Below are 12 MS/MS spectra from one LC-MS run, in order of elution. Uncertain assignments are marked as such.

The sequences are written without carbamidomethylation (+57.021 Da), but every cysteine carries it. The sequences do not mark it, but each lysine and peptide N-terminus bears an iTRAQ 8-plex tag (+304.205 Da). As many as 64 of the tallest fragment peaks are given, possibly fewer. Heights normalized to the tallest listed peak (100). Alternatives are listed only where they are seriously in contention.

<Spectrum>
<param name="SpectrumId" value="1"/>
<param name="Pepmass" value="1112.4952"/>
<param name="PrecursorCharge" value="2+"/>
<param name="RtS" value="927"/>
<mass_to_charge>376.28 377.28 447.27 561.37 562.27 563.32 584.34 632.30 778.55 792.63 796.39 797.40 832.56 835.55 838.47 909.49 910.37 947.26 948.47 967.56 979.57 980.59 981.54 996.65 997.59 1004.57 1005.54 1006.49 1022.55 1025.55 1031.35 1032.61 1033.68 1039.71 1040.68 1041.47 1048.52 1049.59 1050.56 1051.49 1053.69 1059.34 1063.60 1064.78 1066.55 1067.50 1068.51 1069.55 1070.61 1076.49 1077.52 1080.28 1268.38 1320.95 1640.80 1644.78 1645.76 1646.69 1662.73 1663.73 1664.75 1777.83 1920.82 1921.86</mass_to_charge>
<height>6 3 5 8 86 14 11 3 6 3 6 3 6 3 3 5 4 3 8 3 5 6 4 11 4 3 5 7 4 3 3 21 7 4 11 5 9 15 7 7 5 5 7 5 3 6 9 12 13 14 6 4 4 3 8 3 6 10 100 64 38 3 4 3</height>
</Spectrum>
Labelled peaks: b1 (376.28); b2 (447.27); b3 (562.27); b3 isotope (563.32); y9 (909.49); y10 (980.59); y10 isotope (981.54); y11-H2O (1049.59); b8-NH3 (1053.69); y11 (1067.50); b8 (1070.61); y13 (1268.38); y17-H2O (1644.78); y17-NH3 (1645.76); y17 (1662.73); y17 isotope (1663.73); y18 (1777.83)
Candidate: AADPPAENSSAPEAEQGGAE, carrying a sodium ion in place of a proton (+21.982 Da) at an undetermined site
ID confidence: 30%

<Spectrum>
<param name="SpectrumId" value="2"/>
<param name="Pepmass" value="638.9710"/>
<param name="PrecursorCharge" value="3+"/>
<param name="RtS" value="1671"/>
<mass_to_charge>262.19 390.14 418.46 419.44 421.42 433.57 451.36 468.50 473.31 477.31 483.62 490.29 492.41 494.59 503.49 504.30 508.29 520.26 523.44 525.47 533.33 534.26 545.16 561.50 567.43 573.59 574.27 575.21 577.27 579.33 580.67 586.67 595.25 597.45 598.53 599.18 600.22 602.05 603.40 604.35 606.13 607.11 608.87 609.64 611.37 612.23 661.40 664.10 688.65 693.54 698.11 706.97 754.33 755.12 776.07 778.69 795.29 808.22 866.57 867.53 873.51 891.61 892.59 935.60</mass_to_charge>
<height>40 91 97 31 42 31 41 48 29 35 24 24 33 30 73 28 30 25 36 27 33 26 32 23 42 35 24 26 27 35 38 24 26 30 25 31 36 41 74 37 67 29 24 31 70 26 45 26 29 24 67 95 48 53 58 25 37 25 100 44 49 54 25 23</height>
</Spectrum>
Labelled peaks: y2 (262.19); y3 (390.14); b1 (418.46); b1 isotope (419.44); y4 (503.49); y4 isotope (504.30); y10 2+ (525.47); b2 (533.33); y6 (661.40); b11 2+ (706.97); b4 (795.29); b5 (866.57); b5 isotope (867.53); y8 (891.61); y8 isotope (892.59); b6-H2O (935.60)
Candidate: LN(+0.98)DM(+15.99)ASADDGTLQSR
ID confidence: 95%
Mods: deamidation on N2 and oxidation on M4
Order taken from the database: D3-M4, S6-A7, G10-T11, S14-R15

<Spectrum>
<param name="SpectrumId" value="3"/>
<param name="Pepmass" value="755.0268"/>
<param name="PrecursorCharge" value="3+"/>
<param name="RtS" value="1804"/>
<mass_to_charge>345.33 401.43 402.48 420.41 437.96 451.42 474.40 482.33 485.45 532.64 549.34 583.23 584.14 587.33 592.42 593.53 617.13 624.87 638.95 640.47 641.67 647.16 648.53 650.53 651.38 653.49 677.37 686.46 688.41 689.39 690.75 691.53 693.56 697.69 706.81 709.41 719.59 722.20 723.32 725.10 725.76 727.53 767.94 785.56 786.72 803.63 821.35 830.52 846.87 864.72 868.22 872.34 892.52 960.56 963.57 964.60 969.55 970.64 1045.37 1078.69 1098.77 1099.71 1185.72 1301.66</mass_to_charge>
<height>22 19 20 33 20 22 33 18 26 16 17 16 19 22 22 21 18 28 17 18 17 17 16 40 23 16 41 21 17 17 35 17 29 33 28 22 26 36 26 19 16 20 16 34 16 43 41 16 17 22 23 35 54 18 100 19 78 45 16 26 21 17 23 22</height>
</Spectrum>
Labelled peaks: y3 (345.33); b1 (420.41); y4 (474.40); y9 2+ (485.45); b2 (549.34); b9 2+ (583.23); y5 (587.33); b10-H2O 2+ (638.95); b3 (677.37); y13 2+ (686.46); y6 (688.41); y14 2+ (722.20); y7 (785.56); y7 isotope (786.72); b5 (821.35); y8 (872.34); b6 (892.52); b7 (963.57); b7 isotope (964.60); y9 (969.55); y9 isotope (970.64); b18 2+ (1045.37); b8 (1078.69); y10 (1098.77); y10 isotope (1099.71); y11 (1185.72)
Candidate: DEQGSAADSED(-18.01)SPTIEAVR
ID confidence: 60%
Next best: DEQGSAADSE(-18.01)DSPTIEAVR (15%); DEQGSAADS(-18.01)EDSPTIEAVR (5%)
Positional isomers that this scan does not fully resolve.
Protein match: Delta-aminolevulinic acid dehydratase (Alad, P06214)

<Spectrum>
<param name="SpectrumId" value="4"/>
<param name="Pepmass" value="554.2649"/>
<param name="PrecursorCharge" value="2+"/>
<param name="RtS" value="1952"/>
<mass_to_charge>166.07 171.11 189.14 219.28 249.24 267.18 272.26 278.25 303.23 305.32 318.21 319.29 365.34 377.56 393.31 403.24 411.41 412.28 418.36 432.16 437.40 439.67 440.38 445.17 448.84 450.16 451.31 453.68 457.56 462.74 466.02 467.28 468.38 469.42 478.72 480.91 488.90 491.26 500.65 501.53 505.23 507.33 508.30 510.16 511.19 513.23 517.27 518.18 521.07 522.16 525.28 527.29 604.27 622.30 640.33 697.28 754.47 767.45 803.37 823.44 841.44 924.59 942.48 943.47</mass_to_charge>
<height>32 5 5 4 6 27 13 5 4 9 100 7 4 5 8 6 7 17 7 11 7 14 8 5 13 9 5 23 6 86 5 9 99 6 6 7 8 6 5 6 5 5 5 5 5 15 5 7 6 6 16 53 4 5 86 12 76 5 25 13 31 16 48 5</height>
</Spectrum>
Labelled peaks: y1 (166.07); y2-H2O (249.24); y2 (267.18); y4-H2O (393.31); a1 (440.38); y5-H2O (450.16); y5 or b1 (468.38); b2-H2O (507.33); b2 (525.28); y7 or b3 (640.33); b4 (697.28); b5 (754.47); b6-H2O (823.44); b6 (841.44); b7-H2O (924.59); b7 (942.48); b7 isotope (943.47)
Candidate: YGDGGSTF
ID confidence: 99%
Mods: only the fixed ones
Protein match: Heterogeneous nuclear ribonucleoprotein H (Hnrnph1, Q8VHV7)
Order taken from the database: Y1-G2, D3-G4

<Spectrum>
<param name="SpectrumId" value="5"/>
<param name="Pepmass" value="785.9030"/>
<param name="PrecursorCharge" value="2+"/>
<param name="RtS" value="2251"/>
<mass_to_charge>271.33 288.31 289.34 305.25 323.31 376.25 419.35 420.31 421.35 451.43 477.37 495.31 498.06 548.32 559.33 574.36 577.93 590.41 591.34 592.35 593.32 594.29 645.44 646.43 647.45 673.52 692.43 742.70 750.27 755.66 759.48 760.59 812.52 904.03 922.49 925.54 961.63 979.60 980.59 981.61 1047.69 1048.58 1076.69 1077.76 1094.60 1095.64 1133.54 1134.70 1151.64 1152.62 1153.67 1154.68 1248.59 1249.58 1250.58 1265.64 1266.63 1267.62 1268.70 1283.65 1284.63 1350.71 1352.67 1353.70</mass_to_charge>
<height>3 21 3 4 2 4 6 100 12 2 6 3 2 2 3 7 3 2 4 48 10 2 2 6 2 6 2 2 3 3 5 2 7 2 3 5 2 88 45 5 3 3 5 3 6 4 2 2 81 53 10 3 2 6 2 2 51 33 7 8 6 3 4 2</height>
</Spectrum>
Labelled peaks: y2-NH3 (271.33); y2 (288.31); b1 (420.31); b1 isotope (421.35); b2 (477.37); y5 (559.33); b3-H2O (574.36); b3 (592.35); b3 isotope (593.32); y6 (646.43); y6 isotope (647.45); y7 (759.48); y7 isotope (760.59); b5 (812.52); y8 (922.49); b6 (925.54); y9-H2O (961.63); y9 (979.60); y9 isotope (980.59); y10-H2O (1076.69); y10-H2O isotope (1077.76); y10 (1094.60); y10 isotope (1095.64); y11-H2O (1133.54); y11 (1151.64); y11 isotope (1152.62); b9 (1154.68); b10-H2O (1265.64); b10-NH3 (1266.63); b10-NH3 isotope (1267.62); b10 (1283.65); b10 isotope (1284.63)
Candidate: DGN(+0.98)GYISAAELR
ID confidence: 99%
Mods: deamidation on N3
Order taken from the database: L11-R12

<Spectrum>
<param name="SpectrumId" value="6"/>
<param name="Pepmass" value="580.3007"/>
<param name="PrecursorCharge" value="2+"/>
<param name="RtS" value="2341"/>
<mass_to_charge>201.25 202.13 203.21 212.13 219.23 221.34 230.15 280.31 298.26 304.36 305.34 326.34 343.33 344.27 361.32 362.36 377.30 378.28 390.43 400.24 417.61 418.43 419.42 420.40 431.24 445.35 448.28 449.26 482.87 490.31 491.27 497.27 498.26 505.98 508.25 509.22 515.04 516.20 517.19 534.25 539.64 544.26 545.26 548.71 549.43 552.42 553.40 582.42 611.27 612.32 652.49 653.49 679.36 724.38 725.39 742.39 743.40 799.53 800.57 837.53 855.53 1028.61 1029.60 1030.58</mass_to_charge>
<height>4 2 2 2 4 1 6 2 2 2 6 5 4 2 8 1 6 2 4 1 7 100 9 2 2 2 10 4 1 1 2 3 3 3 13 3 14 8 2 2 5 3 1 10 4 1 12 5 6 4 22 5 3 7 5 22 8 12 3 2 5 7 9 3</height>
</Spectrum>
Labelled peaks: y2-NH3 (230.15); y3-H2O (343.33); y3 (361.32); y3 isotope (362.36); a1 (390.43); b1 (418.43); b1 isotope (419.42); y4 (508.25); y4 isotope (509.22); a2 (553.40); b3 (652.49); b3 isotope (653.49); y6-H2O (724.38); y6 (742.39); y6 isotope (743.40); b4 (799.53); b4 isotope (800.57); b6 (1028.61)
Candidate: LYAM(+15.99)NN(+0.98)I
ID confidence: 85%
Next best: LYAM(+15.99)N(+0.98)NI (5%)
Positional isomers that this scan does not fully resolve.
Mods: oxidation on M4 and deamidation on N6
Order taken from the database: Y2-A3, N5-N6

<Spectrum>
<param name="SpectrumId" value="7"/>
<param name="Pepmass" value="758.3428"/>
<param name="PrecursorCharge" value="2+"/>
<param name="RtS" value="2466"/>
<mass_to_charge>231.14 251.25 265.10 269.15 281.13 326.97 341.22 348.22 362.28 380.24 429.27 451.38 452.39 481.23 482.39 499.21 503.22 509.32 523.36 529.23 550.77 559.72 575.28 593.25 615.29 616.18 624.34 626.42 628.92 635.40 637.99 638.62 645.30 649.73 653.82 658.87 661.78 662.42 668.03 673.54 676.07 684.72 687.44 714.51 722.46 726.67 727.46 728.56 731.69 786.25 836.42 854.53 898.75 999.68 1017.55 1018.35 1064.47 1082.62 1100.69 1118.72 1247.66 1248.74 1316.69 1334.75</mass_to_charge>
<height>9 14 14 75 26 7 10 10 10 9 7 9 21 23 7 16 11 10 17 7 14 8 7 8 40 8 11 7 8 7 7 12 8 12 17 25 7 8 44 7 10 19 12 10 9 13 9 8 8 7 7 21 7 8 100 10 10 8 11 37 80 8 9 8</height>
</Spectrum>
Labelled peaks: y2-H2O (251.25); y2 (269.15); y3-H2O (380.24); b1 (452.39); y4-H2O (481.23); y4-H2O isotope (482.39); y4 (499.21); b2 (523.36); y5 (662.42); b5-H2O (836.42); b5 (854.53); b6-H2O (999.68); b6 (1017.55); b6 isotope (1018.35); y9 (1064.47); b7-H2O (1100.69); b7 (1118.72); b8 (1247.66); b8 isotope (1248.74); b9-H2O (1316.69); b9 (1334.75)
Candidate: FADDTYTESY
ID confidence: 99%
Mods: only the fixed ones
Order taken from the database: D3-T5

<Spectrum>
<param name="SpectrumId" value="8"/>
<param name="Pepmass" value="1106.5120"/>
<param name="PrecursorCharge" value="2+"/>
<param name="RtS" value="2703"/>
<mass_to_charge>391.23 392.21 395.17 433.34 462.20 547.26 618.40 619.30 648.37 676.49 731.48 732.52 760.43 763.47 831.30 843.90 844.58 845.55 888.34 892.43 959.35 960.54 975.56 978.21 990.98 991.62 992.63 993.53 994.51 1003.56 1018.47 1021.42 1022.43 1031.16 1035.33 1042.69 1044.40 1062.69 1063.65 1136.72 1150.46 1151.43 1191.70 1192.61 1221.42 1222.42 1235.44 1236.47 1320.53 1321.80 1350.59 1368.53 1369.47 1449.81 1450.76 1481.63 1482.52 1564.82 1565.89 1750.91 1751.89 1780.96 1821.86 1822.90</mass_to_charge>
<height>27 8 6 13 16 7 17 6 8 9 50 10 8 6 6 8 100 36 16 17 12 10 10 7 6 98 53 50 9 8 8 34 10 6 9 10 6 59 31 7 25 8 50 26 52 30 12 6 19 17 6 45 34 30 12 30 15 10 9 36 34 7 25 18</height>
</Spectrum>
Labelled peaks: y4 (391.23); y4 isotope (392.21); b1 (433.34); y5 (462.20); b2 (547.26); b3 (618.40); b3 isotope (619.30); y7 (648.37); b4 (731.48); b4 isotope (732.52); y8 (763.47); b5 (844.58); b5 isotope (845.55); y9 (892.43); b6 (991.62); b6 isotope (992.63); y10 (1021.42); y10 isotope (1022.43); b7 (1062.69); b7 isotope (1063.65); y11 (1150.46); y11 isotope (1151.43); b8 (1191.70); b8 isotope (1192.61); y12 (1221.42); y12 isotope (1222.42); y13-H2O (1350.59); y13 (1368.53); y13 isotope (1369.47); b10 (1449.81); b10 isotope (1450.76); y14 (1481.63); y14 isotope (1482.52); b11 (1564.82); b11 isotope (1565.89); b13 (1750.91); b13 isotope (1751.89); b14 (1821.86); b14 isotope (1822.90)
Candidate: QNALLFAEEEDGEAGAED
ID confidence: 99%
Mods: only the fixed ones
Protein match: Neurosecretory protein VGF (Vgf, P20156)
Order taken from the database: G12-E13, G15-D18

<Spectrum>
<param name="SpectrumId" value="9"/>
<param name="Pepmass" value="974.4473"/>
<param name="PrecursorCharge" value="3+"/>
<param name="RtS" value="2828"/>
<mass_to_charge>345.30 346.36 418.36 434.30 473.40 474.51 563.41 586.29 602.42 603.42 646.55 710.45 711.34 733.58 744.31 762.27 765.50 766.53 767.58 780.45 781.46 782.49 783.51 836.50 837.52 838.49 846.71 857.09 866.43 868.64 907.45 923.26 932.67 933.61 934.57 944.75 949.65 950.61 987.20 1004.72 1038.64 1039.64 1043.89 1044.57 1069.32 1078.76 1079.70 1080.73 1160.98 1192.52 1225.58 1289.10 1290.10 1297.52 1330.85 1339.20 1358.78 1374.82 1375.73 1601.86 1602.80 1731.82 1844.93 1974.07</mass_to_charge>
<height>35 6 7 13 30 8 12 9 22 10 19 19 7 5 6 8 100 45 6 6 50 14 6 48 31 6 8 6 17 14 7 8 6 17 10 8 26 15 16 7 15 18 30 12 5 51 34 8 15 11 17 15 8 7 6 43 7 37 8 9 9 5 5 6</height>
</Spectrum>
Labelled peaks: y3 (345.30); b1 (434.30); y4 (473.40); y4 isotope (474.51); b2 (563.41); y5 (602.42); y5 isotope (603.42); b3 (710.45); b3 isotope (711.34); y6 (765.50); y6 isotope (766.53); b4 (781.46); b4 isotope (782.49); y7 (836.50); y7 isotope (837.52); b12-H2O 2+ (857.09); b5 (868.64); y8-NH3 (932.67); y8 (949.65); y8 isotope (950.61); b14 2+ (987.20); b15 2+ (1043.89); y9 (1078.76); y9 isotope (1079.70); b17 2+ (1160.98); b19 2+ (1289.10); b11 (1601.86); b11 isotope (1602.80)
Candidate: EEFASTCP(+15.99)DDEEIELAYEQVAR
ID confidence: 65%

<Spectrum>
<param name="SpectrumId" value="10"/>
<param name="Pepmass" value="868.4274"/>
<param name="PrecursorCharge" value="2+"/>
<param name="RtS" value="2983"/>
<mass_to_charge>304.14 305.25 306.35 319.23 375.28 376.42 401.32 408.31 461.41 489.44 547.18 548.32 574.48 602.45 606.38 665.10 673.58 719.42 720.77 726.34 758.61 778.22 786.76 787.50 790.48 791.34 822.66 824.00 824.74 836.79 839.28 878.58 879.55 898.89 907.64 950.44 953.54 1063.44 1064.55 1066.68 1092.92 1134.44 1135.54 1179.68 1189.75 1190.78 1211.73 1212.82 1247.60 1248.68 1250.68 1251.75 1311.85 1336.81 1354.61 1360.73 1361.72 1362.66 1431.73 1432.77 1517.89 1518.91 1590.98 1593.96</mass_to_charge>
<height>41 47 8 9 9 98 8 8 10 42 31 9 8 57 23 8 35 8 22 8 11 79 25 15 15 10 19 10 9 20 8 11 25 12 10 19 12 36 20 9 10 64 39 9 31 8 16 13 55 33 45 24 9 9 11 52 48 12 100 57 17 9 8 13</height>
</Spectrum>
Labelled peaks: y2 (319.23); b1 (376.42); a2 (461.41); b2 (489.44); y4 (547.18); y4 isotope (548.32); a3 (574.48); b3 (602.45); b4 (673.58); y6 (719.42); a5 (758.61); b5 (786.76); y7 (790.48); y8 (950.44); y9 (1063.44); y9 isotope (1064.55); y10 (1134.44); y10 isotope (1135.54); b9 (1189.75); b9 isotope (1190.78); y11 (1247.60); y11 isotope (1248.68); y12 (1360.73); y12 isotope (1361.72)
Candidate: ALLAICAGDVEDY and a sodium ion in place of a proton (+21.982 Da), position not fixed by the fragments
ID confidence: 90%
Protein match: Annexin A10 (Anxa10, A0ABK0L9T9)

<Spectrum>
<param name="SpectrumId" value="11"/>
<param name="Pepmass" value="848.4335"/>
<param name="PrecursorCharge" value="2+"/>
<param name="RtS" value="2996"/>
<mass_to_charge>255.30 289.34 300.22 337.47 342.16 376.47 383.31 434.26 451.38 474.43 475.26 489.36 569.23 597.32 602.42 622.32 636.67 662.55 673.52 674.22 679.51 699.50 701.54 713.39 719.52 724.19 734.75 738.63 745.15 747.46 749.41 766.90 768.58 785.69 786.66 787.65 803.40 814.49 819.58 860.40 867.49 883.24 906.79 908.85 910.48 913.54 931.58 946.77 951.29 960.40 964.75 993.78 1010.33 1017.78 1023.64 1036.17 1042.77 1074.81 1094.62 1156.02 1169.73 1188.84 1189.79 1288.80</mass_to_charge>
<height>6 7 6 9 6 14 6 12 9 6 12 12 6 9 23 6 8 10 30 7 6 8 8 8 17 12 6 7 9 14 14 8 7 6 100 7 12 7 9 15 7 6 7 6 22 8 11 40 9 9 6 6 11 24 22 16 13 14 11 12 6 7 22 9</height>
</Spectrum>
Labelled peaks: b1 (376.47); y4-H2O or b2 (489.36); b3 (602.42); y5 (622.32); b4 (673.52); y6 (679.51); b5-H2O (768.58); b5 (786.66); b5 isotope (787.65); y8 (910.48); b6 (946.77); b7 (1017.78); y9 (1023.64); b8 (1074.81); y10 (1094.62); b9 (1189.79); b10 (1288.80)
Candidate: ALLAICAGDVED(-18.01)Y
ID confidence: 45%
Next best: ALLAICAGDVE(-18.01)DY (35%)
Positional isomers that this scan does not fully resolve.

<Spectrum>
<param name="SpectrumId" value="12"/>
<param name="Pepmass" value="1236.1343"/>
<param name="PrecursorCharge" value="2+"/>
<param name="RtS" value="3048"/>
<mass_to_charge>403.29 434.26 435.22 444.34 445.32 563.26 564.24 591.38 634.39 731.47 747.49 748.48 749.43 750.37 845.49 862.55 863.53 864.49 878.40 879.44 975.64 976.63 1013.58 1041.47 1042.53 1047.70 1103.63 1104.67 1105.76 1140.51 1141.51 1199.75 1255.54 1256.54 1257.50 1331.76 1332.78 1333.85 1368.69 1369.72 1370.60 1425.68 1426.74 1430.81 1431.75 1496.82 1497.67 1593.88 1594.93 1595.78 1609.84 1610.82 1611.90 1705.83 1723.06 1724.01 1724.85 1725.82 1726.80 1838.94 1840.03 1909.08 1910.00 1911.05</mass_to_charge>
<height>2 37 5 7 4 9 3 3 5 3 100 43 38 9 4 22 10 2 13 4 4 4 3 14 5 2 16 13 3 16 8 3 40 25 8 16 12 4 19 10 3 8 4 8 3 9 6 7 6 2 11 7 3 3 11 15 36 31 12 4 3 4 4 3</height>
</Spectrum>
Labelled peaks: b1 (434.26); b1 isotope (435.22); y4 (444.34); b2 (563.26); b2 isotope (564.24); y5 (591.38); b3 (634.39); b4-H2O (731.47); y7 (747.49); y7 isotope (748.48); y8-NH3 (845.49); y8 (862.55); y8 isotope (863.53); b5 (878.40); b5 isotope (879.44); y9 (975.64); a6 (1013.58); b6 (1041.47); b6 isotope (1042.53); y11 (1103.63); y11 isotope (1104.67); b7 (1140.51); b7 isotope (1141.51); y12-NH3 (1199.75); b8 (1255.54); b8 isotope (1256.54); y13 (1331.76); y13 isotope (1332.78); b9 (1368.69); b9 isotope (1369.72); b10 (1425.68); b10 isotope (1426.74); y14 (1430.81); y14 isotope (1431.75); b11 (1496.82); b11 isotope (1497.67); y15 (1593.88); y15 isotope (1594.93); b12 (1609.84); b12 isotope (1610.82); y16-NH3 (1705.83); y16 (1723.06); b13 (1724.85); b13 isotope (1725.82); y18 (1909.08); y18 isotope (1910.00)
Candidate: EEADEYVDIGALN(+0.98)GVFVLGR
ID confidence: 98%
Mods: deamidation on N13
Protein match: ATP-citrate synthase (Acly, P16638)
Order taken from the database: G14-V15, V17-R20

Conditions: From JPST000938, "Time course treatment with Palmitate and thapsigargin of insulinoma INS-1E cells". Species sampled: Rattus rattus. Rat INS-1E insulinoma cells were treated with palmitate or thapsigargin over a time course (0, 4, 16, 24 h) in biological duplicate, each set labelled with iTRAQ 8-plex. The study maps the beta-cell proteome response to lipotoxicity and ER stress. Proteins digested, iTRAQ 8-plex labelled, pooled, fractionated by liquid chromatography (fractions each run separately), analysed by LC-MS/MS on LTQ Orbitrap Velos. Sample conditions: material: INS-1E insulinoma cells; strain: INS-1E. enzyme=trypsin. The instrument was LTQ Orbitrap Velos, and the fragmentation method was CID. The fragment scans are low resolution (about ±0.5 m/z).